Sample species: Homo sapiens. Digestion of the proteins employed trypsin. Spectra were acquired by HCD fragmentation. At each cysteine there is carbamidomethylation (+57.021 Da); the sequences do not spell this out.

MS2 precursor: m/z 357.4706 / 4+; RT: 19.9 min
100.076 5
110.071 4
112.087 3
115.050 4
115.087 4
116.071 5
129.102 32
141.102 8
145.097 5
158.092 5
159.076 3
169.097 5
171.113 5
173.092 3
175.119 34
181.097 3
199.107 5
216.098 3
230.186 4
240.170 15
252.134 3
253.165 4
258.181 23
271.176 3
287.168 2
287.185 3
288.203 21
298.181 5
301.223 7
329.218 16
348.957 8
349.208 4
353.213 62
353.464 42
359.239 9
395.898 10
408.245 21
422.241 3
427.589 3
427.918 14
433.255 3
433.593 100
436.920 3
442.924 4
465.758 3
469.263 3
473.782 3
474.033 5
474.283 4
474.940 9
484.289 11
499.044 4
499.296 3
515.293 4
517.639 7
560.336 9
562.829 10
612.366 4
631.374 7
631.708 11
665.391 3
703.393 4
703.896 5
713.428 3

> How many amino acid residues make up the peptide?
The peptide is 11 residues long.

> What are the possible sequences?
#1 KLRVDLERNKR (99%)

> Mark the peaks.
433.593 -> y10(3+), 353.213 -> precursor-NH3(4+), 353.464 -> precursor-NH3(4+) iso1, 175.119 -> y1, 408.245 -> y6(2+), 484.289 -> LRVD internal, 395.898 -> y9(3+), 562.829 -> b9(2+), 298.181 -> b5-NH3(2+), 158.092 -> y1-NH3, 515.293 -> y8(2+), 112.087 -> R-NH3 immonium, 465.758 -> y7(2+), 287.185 -> y4(2+)